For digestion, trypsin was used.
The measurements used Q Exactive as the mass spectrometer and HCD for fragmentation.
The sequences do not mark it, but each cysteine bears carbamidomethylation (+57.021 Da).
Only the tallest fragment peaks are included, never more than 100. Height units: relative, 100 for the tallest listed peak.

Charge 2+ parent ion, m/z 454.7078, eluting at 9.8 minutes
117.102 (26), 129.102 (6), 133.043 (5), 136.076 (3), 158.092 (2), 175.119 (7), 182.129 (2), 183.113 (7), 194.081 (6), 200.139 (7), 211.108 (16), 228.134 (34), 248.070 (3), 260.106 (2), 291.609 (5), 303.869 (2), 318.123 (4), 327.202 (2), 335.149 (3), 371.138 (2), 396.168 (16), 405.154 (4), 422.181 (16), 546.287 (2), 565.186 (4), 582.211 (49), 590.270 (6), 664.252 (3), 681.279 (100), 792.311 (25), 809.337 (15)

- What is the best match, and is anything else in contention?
    VQVCSCR - secure, 99%

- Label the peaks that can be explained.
  681.279 is y5 | 582.211 is y4 | 228.134 is b2 | 792.311 is y6-NH3 | 211.108 is b2-NH3 | 422.181 is y3 | 396.168 is y6-H2O^2 | 809.337 is y6 | 175.119 is y1 | 200.139 is a2 | 291.609 is y4^2 | 133.043 is imm(C(cam)) | 318.123 is y2-NH3 | 405.154 is y3-NH3 | 565.186 is y4-NH3 | 664.252 is y5-NH3 | 335.149 is y2 | 248.070 is internal-CS | 327.202 is b3 | 158.092 is y1-NH3 | 260.106 is internal-VC

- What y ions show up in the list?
  y1, y2, y3, y4, y5 and y6.

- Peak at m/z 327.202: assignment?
  That peak, m/z 327.202, is b3: the first 3 residues (VQV), charge 1+.

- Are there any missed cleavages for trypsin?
  None present.

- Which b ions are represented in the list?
  b2 and b3.